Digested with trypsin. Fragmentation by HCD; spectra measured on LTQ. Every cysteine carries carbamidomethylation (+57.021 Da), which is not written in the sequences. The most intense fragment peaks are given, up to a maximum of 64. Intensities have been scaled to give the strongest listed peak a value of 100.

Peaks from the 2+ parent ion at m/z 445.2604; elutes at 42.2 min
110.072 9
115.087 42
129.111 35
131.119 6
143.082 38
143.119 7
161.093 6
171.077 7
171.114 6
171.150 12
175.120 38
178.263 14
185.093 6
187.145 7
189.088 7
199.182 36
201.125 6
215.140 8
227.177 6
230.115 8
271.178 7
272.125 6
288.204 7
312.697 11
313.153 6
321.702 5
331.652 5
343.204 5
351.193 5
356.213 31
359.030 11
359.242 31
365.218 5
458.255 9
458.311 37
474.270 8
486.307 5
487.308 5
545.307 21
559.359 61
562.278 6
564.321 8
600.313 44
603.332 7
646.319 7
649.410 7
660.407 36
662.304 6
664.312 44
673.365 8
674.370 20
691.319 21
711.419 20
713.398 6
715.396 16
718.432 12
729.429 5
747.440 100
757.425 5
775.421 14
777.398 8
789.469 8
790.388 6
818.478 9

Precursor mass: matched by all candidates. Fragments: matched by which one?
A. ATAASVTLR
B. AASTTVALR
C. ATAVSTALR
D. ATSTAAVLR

Answer: B

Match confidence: secure
Fragment annotation:
m/z 175.120: y1+
m/z 288.204: y2+
m/z 359.242: y3+
m/z 458.311: y4+
m/z 559.359: y5+
m/z 660.407: y6+
m/z 747.440: y7+
m/z 818.478: y8+
m/z 143.082: b2+
m/z 230.115: b3+
m/z 715.396: b8+
m/z 271.178: y2-NH3+
m/z 321.702: y6-H2O++
m/z 729.429: y7-H2O+
m/z 365.218: y7-H2O++
m/z 313.153: b4-H2O+
m/z 115.087: a2+
m/z 143.119: internal-VA-CO
m/z 161.093: internal-ST-CO
m/z 171.077: internal-ST-H2O
m/z 171.114: internal-VA
m/z 189.088: internal-ST
m/z 201.125: internal-TV